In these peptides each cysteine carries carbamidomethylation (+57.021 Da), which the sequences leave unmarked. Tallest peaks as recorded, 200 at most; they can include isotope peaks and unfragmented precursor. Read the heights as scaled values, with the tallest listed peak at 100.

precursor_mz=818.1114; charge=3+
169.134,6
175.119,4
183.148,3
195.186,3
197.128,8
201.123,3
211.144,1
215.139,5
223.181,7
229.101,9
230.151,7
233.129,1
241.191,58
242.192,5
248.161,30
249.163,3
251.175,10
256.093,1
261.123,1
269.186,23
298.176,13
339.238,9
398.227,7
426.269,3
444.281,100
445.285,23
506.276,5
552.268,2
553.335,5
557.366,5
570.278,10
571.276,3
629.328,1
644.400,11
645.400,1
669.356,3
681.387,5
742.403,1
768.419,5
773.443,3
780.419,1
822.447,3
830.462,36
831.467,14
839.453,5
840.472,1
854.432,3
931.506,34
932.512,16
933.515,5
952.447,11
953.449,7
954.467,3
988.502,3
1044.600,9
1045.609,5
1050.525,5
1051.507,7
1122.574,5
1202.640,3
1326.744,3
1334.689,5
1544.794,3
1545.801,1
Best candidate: [Acetyl]-LLEGDPLKVDQSALTGESLPVTK
Estimated probability: 85%
PTMs: acetylation on the N-terminus
Theoretical neutral mass: 2451.3108 Da
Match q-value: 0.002
Observed mass: 2451.312 Da
Residues the ladder does not order: L1-L2, G4-D5, P6-L7, V9-Q11, P20-V21, T22-K23
Fragment assignments: 169.134 internal PV-CO, 183.148 internal PL-CO, 197.128 internal PV, 201.123 internal SL, 211.144 internal PL, 215.139 internal LT, 230.151 y2-H2O, 241.191 a2, 242.192 a2 isotope, 248.161 y2, 249.163 y2 isotope, 251.175 b2-H2O, 269.186 b2, 298.176 internal SLP, 339.238 internal PLK, 398.227 b3, 426.269 y4-H2O, 444.281 y4, 445.285 y4 isotope, 552.268 b5-H2O, 553.335 internal PLKVD, 557.366 y5, 570.278 b5, 571.276 b5 isotope, 644.400 y6, 645.400 y6 isotope, 669.356 b12++, 773.443 y7, 780.419 b7, 830.462 y8, 831.467 y8 isotope, 931.506 y9, 932.512 y9 isotope, 933.515 y9 2nd isotope, 1044.600 y10, 1045.609 y10 isotope, 1202.640 y12, 1544.794 y15, 1545.801 y15 isotope

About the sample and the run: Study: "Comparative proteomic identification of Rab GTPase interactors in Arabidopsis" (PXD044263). Sample origin: Arabidopsis thaliana. Sample conditions: strain: Col-0; material: roots; treatment: naphthyl acetic acid; dose: 5 µM; time: 3 days after treatment (17 days growth); medium: 0.3x Murashige and Skoog, 1% sucrose, liquid; extract: anti-GFP co-immunoprecipitation of crosslinked microsomes. Enzyme: trypsin. MS used: Q Exactive.